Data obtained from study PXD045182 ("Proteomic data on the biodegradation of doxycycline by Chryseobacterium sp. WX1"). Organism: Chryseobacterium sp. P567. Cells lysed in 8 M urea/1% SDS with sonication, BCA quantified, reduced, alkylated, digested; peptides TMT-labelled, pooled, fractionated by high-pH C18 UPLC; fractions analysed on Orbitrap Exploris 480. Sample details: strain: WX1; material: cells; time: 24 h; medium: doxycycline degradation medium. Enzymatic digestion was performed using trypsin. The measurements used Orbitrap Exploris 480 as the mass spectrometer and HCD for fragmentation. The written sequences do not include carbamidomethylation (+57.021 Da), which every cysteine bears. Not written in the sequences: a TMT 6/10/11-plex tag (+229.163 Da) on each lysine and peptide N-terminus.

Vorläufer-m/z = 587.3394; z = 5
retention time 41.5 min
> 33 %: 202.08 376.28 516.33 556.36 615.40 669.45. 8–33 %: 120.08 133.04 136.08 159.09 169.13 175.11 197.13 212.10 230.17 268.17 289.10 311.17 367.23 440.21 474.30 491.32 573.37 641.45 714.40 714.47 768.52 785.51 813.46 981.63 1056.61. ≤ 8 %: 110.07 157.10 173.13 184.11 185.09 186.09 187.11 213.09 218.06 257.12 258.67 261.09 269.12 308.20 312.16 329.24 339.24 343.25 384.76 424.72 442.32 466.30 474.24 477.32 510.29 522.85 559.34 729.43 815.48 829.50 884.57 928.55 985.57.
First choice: VLNIVCGAPNVEAGQTVPVAVVGT[Dehydrated]K
Reliability: 70%
Also possible: anything else, 30%
Neutral mass: 2931.661 Da
Fragment matches: imm C(cam) at 133.04, VG internal at 157.10, VP-CO internal at 169.13, PN-CO internal at 184.11, GQ internal at 186.09, VP internal at 197.13, PN internal at 212.10, CG internal at 218.06, whole tag at 230.17, AGQ internal at 257.12, y3²⁺ at 258.67, PVA internal at 268.17, CGA internal at 289.10, y4²⁺ at 308.20, PNV internal at 311.17, b1 at 329.24, VPVA internal at 367.23, y1 at 376.28, PNVE internal at 440.21, b2 at 442.32, PVAVV internal at 466.30, y8²⁺ at 491.32, y3 at 516.33, b3 at 556.36, y4 at 615.40, a4 at 641.45, b4 at 669.45, y5 at 714.47, b5 at 768.52, y6 at 785.51, y7 at 884.57, b6 at 928.55, y8 at 981.63, b7 at 985.57, b8 at 1056.61